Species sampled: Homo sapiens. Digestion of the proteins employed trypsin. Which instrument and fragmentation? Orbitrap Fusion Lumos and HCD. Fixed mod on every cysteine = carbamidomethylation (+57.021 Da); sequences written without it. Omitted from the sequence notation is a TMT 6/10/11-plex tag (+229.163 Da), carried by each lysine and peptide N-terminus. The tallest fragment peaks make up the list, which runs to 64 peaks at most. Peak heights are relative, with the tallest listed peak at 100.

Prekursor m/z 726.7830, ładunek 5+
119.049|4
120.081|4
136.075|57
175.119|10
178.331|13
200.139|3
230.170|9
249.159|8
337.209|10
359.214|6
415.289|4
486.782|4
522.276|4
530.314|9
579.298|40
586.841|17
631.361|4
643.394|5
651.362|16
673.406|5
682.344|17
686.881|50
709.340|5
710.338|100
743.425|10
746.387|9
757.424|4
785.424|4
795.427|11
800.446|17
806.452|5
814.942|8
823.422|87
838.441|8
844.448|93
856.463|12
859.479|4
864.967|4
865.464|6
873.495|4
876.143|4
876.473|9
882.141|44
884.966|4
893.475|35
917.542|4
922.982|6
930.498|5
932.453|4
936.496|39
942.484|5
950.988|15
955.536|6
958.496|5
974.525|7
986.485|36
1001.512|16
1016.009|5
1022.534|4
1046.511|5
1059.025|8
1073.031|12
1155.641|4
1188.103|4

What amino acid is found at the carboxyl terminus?
R, arginine.

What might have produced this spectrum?
* EYGMIYLGKDTN[Deamidated]GENIAESLVAEGLATRR	near certain, 99%

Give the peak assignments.
- Imm-Y, 136.075
- y1, 175.119
- tag ion, 230.170
- y6²⁺, 337.209
- b1, 359.214
- int GK, 415.289
- y9²⁺, 486.782
- b2, 522.276
- int GKD, 530.314
- b3, 579.298
- y11²⁺, 586.841
- int GKDT, 631.361
- int LGKD, 643.394
- y12²⁺, 651.362
- y6, 673.406
- a4, 682.344
- y13²⁺, 686.881
- b4, 710.338
- y14²⁺, 743.425
- b9²⁺, 757.424
- y7-NH3, 785.424
- a5, 795.427
- y15²⁺, 800.446
- b10²⁺, 814.942
- b5, 823.422
- y22³⁺, 844.448
- y8-NH3, 856.463
- y16²⁺, 864.967
- b11²⁺, 865.464
- y8, 873.495
- y23³⁺, 882.141
- y17-NH3²⁺, 884.966
- y17²⁺, 893.475
- b12²⁺, 922.982
- y24³⁺, 936.496
- b13-H2O²⁺, 942.484
- y18²⁺, 950.988
- y9-NH3, 955.536
- a6, 958.496
- b6, 986.485
- y19²⁺, 1001.512
- b14²⁺, 1016.009
- y20²⁺, 1059.025
- b15²⁺, 1073.031
- y11-NH3, 1155.641

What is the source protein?
Staphylococcal nuclease domain-containing protein 1 (SND1, Q7KZF4), residues 108 to 136.

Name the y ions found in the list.
y1, y6, y8, y9, y11, y12, y13, y14, y15, y16, y17, y18, y19, y20, y22, y23 and y24.

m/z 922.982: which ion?
The annotation at m/z 922.982 is b12²⁺, which stands for the first 12 residues (EYGMIYLGKDTN), charge 2+.